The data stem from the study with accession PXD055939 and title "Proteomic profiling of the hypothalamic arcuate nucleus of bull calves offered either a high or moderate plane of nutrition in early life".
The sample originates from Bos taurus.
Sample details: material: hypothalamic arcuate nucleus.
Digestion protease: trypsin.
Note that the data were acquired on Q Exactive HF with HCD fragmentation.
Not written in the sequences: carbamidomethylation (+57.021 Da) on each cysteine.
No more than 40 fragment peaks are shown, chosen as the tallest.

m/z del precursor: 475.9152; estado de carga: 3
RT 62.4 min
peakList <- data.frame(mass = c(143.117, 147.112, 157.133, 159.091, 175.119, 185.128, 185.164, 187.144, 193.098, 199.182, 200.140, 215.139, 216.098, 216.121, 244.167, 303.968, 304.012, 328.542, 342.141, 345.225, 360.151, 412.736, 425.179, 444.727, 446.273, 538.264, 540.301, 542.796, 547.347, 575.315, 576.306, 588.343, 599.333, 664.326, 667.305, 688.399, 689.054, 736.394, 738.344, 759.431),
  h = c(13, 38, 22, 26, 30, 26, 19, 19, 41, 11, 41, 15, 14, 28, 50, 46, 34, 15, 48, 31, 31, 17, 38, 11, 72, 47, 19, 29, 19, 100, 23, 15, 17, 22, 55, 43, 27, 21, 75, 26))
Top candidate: HSEALEALETGIR [99%]
Modified residues: none; Elemental formula: C60H100N18O22; Calculated mass: 1424.7260 Da; Error: -1.5 ppm; Cleavages seen: 8 of 12; Protein match: FERM, ARHGEF and pleckstrin domain-containing protein 1 (FARP1, A0ABI0P3S2); Location: 646-658; Observed mass: 1424.724 Da; Order not fixed by the main ion series: H1-A4, G11-I12
Peak identities: 157.133: AL-CO internal, 175.119: y_1+, 185.128: AL internal, 345.225: y_3+, 425.179: b_4+, 446.273: y_4+, 538.264: b_5+, 575.315: y_5+, 667.305: b_6+, 688.399: y_6+, 738.344: b_7+, 759.431: y_7+